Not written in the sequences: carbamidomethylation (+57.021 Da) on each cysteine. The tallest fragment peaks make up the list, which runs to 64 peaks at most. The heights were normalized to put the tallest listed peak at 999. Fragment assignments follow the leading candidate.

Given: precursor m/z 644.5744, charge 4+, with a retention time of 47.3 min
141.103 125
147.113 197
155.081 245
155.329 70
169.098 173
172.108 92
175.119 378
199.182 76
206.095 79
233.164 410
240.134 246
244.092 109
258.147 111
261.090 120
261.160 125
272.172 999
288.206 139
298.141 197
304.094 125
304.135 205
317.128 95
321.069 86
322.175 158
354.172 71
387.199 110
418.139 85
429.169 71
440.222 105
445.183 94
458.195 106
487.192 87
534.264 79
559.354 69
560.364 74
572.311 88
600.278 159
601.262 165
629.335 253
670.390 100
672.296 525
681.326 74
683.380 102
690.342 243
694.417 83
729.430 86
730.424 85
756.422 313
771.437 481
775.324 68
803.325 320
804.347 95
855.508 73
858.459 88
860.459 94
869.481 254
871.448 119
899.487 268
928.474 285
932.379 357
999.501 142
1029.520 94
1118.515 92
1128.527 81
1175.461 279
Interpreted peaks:
  175.12 y1
  387.20 y3
  258.15 y4++
  572.31 y5
  629.34 y6
  855.51 y8
  869.48 y16++
  1029.52 y18++
  261.16 b2
  233.16 a2
Rank 1: LFQECCPQSTDRVVLIGGKPDR
ID confidence: probable
Calculated mass: 2574.2683 Da
Precursor error: +0.1 ppm
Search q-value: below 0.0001
From protein: Heterogeneous nuclear ribonucleoprotein K (HNRNPK, Q3T0D0)
Protein's organism: Bos taurus
Observed mass: 2574.268 Da
Order not shown by the fragments: L1-F2, Q3-E4, P7-V14, P20-D21
Likely interfering peptide: REEGEAMEAGDLPEELR, 3+, precursor 644.30. Ions: b6 672.30, y6 756.42, y7 871.45, y8 928.47, b8 932.38, b11 1175.46

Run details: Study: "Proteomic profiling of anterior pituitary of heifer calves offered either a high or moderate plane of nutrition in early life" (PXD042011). This one is from Bos taurus. Recorded for this sample: material: anterior pituitary; treatment: high plane of nutrition; time: 21 weeks of age. Protease for the digest: trypsin. Instrument: Q Exactive HF, HCD.